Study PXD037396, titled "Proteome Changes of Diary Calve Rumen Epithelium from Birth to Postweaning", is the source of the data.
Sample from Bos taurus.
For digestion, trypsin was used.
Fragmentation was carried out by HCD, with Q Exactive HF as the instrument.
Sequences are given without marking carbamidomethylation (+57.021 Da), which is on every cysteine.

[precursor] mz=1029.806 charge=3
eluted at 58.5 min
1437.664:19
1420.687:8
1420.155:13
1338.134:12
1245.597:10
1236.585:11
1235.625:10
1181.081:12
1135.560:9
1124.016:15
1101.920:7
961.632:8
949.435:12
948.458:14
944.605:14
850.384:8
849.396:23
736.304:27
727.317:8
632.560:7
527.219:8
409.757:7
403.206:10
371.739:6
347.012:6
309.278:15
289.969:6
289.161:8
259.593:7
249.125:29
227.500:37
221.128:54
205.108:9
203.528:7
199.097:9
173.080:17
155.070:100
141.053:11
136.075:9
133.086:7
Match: TFYDAELAQMQ[+0.9840]THISDTSVVLSMDNNR
Confidence: toss-up
Other contenders: TFYDAELAQ[+0.9840]MQTHISDTSVVLSMDNNR [toss-up]
Identified fragments (best match):
m/z 136.075: immonium Y
m/z 221.128: a2
m/z 249.125: b2
m/z 289.161: y2
m/z 403.206: y3
m/z 527.219: b4
m/z 736.304: y6
m/z 849.396: y7
m/z 948.458: y8
m/z 1181.081: y21^2
m/z 1235.625: y11
m/z 1236.585: y22-H2O^2
m/z 1245.597: y22^2
m/z 1420.155: y25^2
m/z 1437.664: y13